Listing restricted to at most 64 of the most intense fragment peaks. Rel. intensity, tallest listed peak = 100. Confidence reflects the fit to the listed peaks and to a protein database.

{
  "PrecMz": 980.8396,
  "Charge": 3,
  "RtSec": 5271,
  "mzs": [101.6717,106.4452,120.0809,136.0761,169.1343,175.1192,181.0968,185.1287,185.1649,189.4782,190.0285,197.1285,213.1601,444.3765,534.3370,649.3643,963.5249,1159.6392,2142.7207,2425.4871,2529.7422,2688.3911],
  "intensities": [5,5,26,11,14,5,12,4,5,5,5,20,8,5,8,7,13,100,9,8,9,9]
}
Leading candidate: LVIDNVMMEYFEPTVPVVQSDVFIR, probable, 90%
Modified residues: none
Precursor mass error: +5.3 ppm
From protein: RND family transporter (FUT82_07075, A0A0B7GWM8)
Residues the ladder does not order: L1-V2, I3-V15, P16-V17, V18-S20, V22-I24
Labelled peaks:
| m/z | ion |
|---|---|
| 175.12 | y1 |
| 534.34 | y4 |
| 649.36 | y5 |
| 963.52 | y8 |
| 1159.64 | y10 |
| 213.16 | b2 |
| 185.16 | a2 |
| 169.13 | int(VP-CO) |
| 197.13 | int(VP) |
| 120.08 | imm F |
| 136.08 | imm Y |

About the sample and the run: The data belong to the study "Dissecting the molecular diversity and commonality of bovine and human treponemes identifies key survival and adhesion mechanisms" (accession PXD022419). Cell pellets lysed in SDS/DTT with heating and sonication, FASP digestion with trypsin, desalted; nanoLC on a 50 cm C18 column with a 90 min gradient; Q Exactive data-dependent top-10 HCD. Experimental condition: material: cell pellet. The peptides come from proteins digested with trypsin. Mass spectrometer used: Q Exactive.